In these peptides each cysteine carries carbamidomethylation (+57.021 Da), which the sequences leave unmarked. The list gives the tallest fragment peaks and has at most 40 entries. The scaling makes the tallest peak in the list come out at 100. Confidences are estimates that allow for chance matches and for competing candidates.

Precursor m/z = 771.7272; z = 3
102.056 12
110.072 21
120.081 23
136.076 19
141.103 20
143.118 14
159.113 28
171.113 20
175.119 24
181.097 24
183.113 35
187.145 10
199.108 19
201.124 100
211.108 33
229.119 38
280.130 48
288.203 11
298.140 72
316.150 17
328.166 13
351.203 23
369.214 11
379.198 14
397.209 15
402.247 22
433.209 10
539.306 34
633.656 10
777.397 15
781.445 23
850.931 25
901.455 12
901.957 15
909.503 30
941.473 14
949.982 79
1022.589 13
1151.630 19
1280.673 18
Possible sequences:
- EVSVPTFSWEEIQK[+114.0429]HNLR | 99%
PTMs: a diglycine remnant of ubiquitin on K14 | Formula: C103H157N29O32 | Calculated mass: 2312.1549 Da | Share of listed intensity explained: 76% | Backbone bonds with an ion: 15 of 17 | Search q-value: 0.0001 | Protein: Acyl-CoA 6-desaturase (FADS2, O95864) | Protein positions: 15-32 | Precursor neutral mass: 2312.160 Da | Order not fixed by the main ion series: E1-V2, S8-W9
Peaks accounted for: 102.06 -> a1, 110.07 -> imm H, 120.08 -> imm F, 171.11 -> int. PT-CO, 175.12 -> y1, 181.10 -> int. PT-H2O, 199.11 -> int. PT, 201.12 -> a2, 211.11 -> b2-H2O, 229.12 -> b2, 288.20 -> y2, 298.14 -> b3-H2O, 316.15 -> b3, 397.21 -> b4-H2O, 402.25 -> y3, 433.21 -> int. PTFS, 539.31 -> y4, 777.40 -> y11++, 781.45 -> y5, 850.93 -> y12++, 901.46 -> y13++, 901.96 -> y13++ iso1, 909.50 -> y6, 941.47 -> y14-NH3++, 949.98 -> y14++, 1022.59 -> y7, 1151.63 -> y8, 1280.67 -> y9

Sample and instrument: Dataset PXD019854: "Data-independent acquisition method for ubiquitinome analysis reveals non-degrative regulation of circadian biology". The sample was sourced from Homo sapiens. Protease used: trypsin. Data were collected with HCD fragmentation on Q Exactive.